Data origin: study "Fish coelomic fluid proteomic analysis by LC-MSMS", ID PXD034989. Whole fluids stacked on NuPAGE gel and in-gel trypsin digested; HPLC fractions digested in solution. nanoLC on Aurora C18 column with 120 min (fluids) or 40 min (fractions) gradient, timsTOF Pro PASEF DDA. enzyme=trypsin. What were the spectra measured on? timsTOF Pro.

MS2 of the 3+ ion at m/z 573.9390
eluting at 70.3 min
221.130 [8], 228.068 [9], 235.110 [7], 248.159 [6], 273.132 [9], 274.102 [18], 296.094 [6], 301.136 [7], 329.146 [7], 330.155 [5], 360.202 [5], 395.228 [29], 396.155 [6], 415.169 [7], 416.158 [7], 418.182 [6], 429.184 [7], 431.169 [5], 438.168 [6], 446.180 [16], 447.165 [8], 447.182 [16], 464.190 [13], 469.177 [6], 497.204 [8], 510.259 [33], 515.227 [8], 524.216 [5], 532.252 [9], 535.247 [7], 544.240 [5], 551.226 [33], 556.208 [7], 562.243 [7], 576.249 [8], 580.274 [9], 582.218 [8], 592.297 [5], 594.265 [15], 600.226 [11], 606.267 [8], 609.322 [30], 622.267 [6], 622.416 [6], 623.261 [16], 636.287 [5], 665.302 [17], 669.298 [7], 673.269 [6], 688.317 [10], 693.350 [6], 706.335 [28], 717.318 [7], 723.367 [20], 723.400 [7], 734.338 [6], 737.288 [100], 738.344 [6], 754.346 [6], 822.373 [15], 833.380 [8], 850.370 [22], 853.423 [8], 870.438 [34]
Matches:
#1 HYYSADIFNVDFTK [confident]
Elemental formula: C81H110N18O24
Mass error: +0.7 ppm
Intensity explained: 57%
Bonds covered: 10 of 13
Observed mass: 1718.795 Da
Residues whose order the peaks leave open: H1-Y3, T13-K14
Matched peaks: 248.159 -> y2; 395.228 -> y3; 510.259 -> y4; 609.322 -> y5; 723.367 -> y6; 870.438 -> y7; 464.190 -> b3; 551.226 -> b4; 622.267 -> b5; 737.288 -> b6; 850.370 -> b7; 592.297 -> y5-NH3; 706.335 -> y6-NH3; 853.423 -> y7-NH3; 446.180 -> b3-H2O; 273.132 -> a2; 594.265 -> a5; 822.373 -> a7; 274.102 -> int(SAD); 329.146 -> int(NVD)